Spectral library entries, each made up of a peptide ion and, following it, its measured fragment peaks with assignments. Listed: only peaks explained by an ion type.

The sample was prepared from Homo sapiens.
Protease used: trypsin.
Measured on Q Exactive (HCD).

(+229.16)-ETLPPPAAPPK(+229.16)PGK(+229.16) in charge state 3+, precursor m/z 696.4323
195.114 4 PP internal
230.171 100 cleaved tag
331.217 3 a1
337.187 13 PPAA internal
359.214 15 b1
363.202 10 PPPA internal
376.275 33 y1
433.299 4 y2
434.239 22 PPPAA internal
444.311 4 y4(2+)
460.261 38 b2
492.835 18 y5(2+)
505.654 3 y11(3+)
530.352 47 y3
541.361 81 y6(2+)
545.354 25 a3
552.371 9 PPK(+229.16) internal
555.338 7 b3-H2O
573.345 96 b3
576.876 9 y7(2+)
660.923 7 y9(2+)
670.405 16 b4
709.451 19 y10(2+)
757.976 16 y11(2+)
887.597 7 y4
935.534 4 b7
984.670 16 y5
1006.562 13 b8
1081.720 35 y6
1320.838 7 y9
Confidence: 0.99

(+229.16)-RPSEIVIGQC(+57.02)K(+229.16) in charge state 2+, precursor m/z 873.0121
112.087 5 imm. R-NH3
230.170 100 cleaved tag
314.137 6 PSE internal
376.275 25 y1
386.271 63 b1
427.221 8 PSEI internal
526.291 6 PSEIV internal
536.306 23 y2
664.364 9 y3
671.406 6 a4
682.371 14 b4-NH3
699.403 24 b4
721.386 49 y4
795.452 18 b5-NH3
812.488 6 b5
834.470 29 y5
864.003 21 parent-H2O(2+)
864.498 92 parent-NH3(2+)
894.530 15 b6-NH3
911.552 12 b6
933.541 17 y6
996.636 10 a7
1007.597 7 b7-NH3
1024.628 9 b7
1046.627 13 y7
1081.665 6 b8
1209.714 9 b9
1341.740 6 y10-H2O
1359.748 54 y10
Confidence: 0.99